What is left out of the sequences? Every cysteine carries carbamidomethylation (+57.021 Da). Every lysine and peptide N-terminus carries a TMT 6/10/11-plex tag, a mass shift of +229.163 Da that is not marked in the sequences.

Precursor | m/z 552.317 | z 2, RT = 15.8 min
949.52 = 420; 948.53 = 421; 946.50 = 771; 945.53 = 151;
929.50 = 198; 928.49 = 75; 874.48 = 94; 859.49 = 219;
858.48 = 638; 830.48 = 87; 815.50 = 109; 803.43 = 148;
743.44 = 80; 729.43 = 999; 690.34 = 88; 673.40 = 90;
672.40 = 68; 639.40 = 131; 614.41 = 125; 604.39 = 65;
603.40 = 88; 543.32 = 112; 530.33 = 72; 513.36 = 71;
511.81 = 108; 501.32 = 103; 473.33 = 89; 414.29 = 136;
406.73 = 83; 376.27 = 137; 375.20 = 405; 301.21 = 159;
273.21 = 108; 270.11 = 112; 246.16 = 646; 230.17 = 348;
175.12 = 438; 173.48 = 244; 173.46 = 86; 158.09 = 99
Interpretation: ALSLDEAR
Match probability: 99%
Elemental formula: C44[13C]4H83N12[15N]O16
Explained intensity: 54%
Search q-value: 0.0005
Protein: Uncharacterized protein (CHLRE_07g351000v5, A0A2K3DLB1)
Position in protein: 846-853
Protein's organism: Chlamydomonas reinhardtii
Residues the ladder does not order: none
Fragment matches: 158.09 = y1-NH3, 175.12 = y1, 230.17 = intact tag, 246.16 = y2, 273.21 = a1, 301.21 = b1, 375.20 = y3, 414.29 = b2, 473.33 = a3, 501.32 = b3, 614.41 = b4, 690.34 = y6, 729.43 = b5, 803.43 = y7, 830.48 = a6, 858.48 = b6

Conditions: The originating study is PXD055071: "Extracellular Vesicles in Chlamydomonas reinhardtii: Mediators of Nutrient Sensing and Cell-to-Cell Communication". The analysed material came from Chlamydomonas reinhardtii. Proteins were cut into peptides with trypsin. Acquired on Orbitrap Fusion with HCD.